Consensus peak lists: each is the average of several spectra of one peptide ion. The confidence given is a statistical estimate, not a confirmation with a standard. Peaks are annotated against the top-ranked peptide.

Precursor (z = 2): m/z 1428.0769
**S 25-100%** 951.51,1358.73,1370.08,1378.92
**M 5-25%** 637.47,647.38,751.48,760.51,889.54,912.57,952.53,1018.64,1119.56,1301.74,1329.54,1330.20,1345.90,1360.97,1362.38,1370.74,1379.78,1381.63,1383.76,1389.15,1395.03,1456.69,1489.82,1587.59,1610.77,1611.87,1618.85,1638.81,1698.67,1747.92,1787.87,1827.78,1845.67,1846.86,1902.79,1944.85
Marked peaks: 647.38 y5 | 760.51 y6 | 889.54 y7 | 1018.64 y8 | 1119.56 y9 | 1456.69 y12 | 1587.59 y13 | 1845.67 y15 | 1944.85 y16 | 1489.82 y13-H3PO4 | 1618.85 y14-H3PO4 | 1698.67 y14-H2O | 1747.92 y15-H3PO4 | 1827.78 y15-H2O | 1846.86 y16-H3PO4 | 912.57 b9-H3PO4 | 1638.81 b15-H3PO4 | 1301.74 y11-H3PO4 or b12-H3PO4 | 1358.73 y12-H3PO4 or b13-H3PO4 | 1378.92 p-H3PO4^2+
Proposed peptides:
#1 EGS(ph)VSEEIVEEMGS(ph)LTEEIVDEER, tentative, 50%
#2 EGSVS(ph)EEIVEEMGS(ph)LTEEIVDEER, speculative, 35%

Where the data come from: Sample: Plasmodium falciparum. Fragmentation was carried out by CID. Low-resolution MS/MS; allow 0.5 m/z on fragment masses.